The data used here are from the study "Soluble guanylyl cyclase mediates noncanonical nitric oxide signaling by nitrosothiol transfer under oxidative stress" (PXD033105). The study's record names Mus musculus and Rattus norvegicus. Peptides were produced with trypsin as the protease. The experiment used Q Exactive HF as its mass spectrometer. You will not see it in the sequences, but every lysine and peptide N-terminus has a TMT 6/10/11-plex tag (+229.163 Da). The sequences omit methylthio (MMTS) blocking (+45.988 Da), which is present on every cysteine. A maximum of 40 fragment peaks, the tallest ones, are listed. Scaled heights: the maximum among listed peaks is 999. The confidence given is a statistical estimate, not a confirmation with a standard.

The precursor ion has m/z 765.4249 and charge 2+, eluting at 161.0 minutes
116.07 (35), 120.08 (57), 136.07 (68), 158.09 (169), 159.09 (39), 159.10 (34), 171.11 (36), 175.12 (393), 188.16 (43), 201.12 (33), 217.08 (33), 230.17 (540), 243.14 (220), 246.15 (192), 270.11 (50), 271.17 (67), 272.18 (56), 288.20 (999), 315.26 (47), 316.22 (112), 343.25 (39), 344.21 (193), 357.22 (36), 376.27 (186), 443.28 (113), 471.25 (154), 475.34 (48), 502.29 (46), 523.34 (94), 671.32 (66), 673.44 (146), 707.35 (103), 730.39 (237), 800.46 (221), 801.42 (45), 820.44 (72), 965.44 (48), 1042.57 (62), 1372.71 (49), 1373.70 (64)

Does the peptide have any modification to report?
No, none.

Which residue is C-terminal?
Arginine, R.

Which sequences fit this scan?
- NVATDALGALEAR (confidence 0.99)

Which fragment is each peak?
230.17 = cleaved tag, 175.12 = y1, 730.39 = b5, 800.46 = y8, 344.21 = b1, 246.15 = y2, 158.09 = y1-NH3, 471.25 = y4-NH3, 443.28 = b2, 316.22 = a1, 1042.57 = b9, 801.42 = b6

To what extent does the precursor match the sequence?
The computed m/z is 765.4279; the error is therefore -3.9 ppm.

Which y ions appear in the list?
y1, y2 and y8.

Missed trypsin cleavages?
None present.